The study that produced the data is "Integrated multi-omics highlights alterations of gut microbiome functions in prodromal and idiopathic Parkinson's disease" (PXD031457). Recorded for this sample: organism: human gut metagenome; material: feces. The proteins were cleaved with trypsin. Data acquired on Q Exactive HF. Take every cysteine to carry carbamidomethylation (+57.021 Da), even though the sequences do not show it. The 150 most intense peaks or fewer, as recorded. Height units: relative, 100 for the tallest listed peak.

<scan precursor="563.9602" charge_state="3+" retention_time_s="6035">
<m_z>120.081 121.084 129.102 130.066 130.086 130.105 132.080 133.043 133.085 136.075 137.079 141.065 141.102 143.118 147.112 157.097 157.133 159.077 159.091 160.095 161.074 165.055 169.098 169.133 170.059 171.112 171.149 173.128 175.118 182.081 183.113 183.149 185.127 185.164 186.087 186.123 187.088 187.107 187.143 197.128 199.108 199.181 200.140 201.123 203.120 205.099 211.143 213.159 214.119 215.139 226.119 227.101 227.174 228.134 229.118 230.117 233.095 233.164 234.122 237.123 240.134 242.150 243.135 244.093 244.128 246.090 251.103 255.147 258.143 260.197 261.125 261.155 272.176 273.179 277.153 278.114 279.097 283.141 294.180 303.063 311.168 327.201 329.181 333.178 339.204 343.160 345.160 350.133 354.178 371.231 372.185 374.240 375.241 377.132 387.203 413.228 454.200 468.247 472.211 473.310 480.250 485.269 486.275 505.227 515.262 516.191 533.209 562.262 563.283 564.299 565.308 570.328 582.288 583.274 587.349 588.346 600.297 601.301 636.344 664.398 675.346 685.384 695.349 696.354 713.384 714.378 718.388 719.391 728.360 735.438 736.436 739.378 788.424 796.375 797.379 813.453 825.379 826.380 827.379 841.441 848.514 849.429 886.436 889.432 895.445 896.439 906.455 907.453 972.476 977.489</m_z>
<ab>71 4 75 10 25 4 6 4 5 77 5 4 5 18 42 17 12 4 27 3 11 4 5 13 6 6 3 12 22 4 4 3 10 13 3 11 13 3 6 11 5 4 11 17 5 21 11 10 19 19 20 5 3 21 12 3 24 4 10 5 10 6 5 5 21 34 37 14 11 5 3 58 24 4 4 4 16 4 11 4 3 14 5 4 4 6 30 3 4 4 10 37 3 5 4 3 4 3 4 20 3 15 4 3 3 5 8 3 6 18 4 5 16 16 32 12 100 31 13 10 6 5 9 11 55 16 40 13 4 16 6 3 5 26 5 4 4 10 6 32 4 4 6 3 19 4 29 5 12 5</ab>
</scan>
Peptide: KENLDIAGMMNVLNK - 99%
Modified residues: none
Formula: C71H124N20O23S2
Calculated mass: 1688.8590 Da
Share of listed intensity explained: 43%
Cleavages seen: 13 of 14
Stretches of unproven order: K1-E2
Fragment assignments:
y1-H2O: 129.10
y1-NH3: 130.09
y1-H2O isotope: 130.11
y1: 147.11
b2-H2O: 240.13
IAG internal: 242.15
b4^2: 243.14
y2-NH3: 244.13
b2: 258.14
y2: 261.16
y5^2: 294.18
NVL internal: 327.20
NLD internal: 343.16
MNV internal: 345.16
b3-H2O: 354.18
b3: 372.19
y3: 374.24
y3 isotope: 375.24
MMN internal: 377.13
b4-NH3: 468.25
y4: 473.31
b4: 485.27
b4 isotope: 486.28
y5-NH3: 570.33
b5-H2O: 582.29
b5-NH3: 583.27
y5: 587.35
b5: 600.30
b5 isotope: 601.30
a6: 685.38
b6-NH3: 696.35
b6: 713.38
y6: 718.39
y6 isotope: 719.39
b8: 841.44
y7: 849.43
y8-NH3: 889.43
y8: 906.46
y8 isotope: 907.45
b9: 972.48
y9: 977.49